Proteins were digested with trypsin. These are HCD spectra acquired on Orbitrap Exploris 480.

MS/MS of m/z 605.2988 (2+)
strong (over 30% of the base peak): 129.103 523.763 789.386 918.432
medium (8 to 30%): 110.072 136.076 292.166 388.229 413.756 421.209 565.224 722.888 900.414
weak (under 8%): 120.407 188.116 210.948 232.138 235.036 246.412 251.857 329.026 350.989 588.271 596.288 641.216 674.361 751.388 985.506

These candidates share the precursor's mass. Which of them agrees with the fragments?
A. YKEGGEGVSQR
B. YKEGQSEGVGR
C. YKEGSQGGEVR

Best fit: B
Count of matched b and y ions: 5 for A, 7 for B and 5 for C.

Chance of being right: 0.99
What each peak is: immonium Y 136.076 | y2 232.138 | b2 292.166 | y4 388.229 | b3 421.209 | y10²⁺ 523.763 | b5-H2O 588.271 | prec-H2O²⁺ 596.288 | y8 789.386 | y9-H2O 900.414 | y9 918.432